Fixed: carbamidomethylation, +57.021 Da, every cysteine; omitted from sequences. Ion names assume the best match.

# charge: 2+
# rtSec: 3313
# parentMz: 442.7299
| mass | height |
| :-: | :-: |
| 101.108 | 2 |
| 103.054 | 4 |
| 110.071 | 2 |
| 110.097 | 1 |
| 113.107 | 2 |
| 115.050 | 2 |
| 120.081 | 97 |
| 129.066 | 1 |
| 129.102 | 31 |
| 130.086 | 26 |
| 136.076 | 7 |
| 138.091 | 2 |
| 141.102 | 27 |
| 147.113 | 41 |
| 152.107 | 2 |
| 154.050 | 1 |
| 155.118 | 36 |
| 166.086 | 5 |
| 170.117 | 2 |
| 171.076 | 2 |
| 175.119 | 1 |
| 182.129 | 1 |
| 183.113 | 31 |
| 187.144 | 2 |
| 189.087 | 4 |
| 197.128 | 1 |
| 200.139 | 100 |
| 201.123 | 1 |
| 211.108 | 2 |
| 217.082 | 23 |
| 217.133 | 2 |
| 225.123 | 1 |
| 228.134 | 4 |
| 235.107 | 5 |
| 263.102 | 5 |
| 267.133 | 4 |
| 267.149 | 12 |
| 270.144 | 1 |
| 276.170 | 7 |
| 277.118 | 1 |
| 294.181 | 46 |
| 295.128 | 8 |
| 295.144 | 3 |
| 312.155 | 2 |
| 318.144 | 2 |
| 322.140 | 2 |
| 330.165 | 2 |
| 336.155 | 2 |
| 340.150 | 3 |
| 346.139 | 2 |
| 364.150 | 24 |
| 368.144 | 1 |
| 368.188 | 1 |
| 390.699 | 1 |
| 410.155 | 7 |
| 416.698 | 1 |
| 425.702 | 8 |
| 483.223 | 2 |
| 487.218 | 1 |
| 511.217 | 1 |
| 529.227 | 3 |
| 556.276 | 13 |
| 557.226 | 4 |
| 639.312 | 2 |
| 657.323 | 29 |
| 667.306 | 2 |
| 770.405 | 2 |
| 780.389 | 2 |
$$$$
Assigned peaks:
- immonium K, 101.108
- immonium F, 120.081
- y(1)-H2O, 129.102
- y(1)-NH3, 130.086
- y(1), 147.113
- int TD-CO, 189.087
- a(2), 200.139
- b(2)-NH3, 211.108
- int TD, 217.082
- b(2), 228.134
- int DF-CO, 235.107
- int DF, 263.102
- int FF-CO, 267.149
- y(2)-H2O, 276.170
- y(2), 294.181
- int FF, 295.144
- b(3)-NH3, 312.155
- int ITD, 330.165
- int TDF-H2O, 346.139
- int TDF, 364.150
- int TDFF, 511.217
- y(4), 556.276
- y(5)-H2O, 639.312
- y(5), 657.323
- y(6), 770.405
Sequences that fit:
1. NITDFFK	98%
Modifications: none; Formula: C42H61N9O12; Calculated monoisotopic mass: 883.4440 Da; Precursor error: +1.4 ppm; Protein's organism: Synechococcus sp.

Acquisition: The sample material stems from Synechococcus elongatus PCC 7942 = FACHB-805. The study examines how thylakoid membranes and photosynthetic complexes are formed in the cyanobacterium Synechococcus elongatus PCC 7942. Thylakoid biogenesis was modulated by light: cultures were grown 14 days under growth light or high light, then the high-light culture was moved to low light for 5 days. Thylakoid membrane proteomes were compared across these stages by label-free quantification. Isolated thylakoid membranes digested in-solution with trypsin (Rapigest, ammonium bicarbonate), C18 StageTip desalting; nanoLC-MS/MS on a Q Exactive in data-dependent top-10 mode; label-free quantification in Progenesis QI. Sample conditions: strain: PCC 7942; material: isolated thylakoid membranes; genotype: wild type; medium: BG11; treatment: growth light (40 µmol photons m-2 s-1); time: 14 days. The enzyme used for digestion was trypsin. The data come from Q Exactive.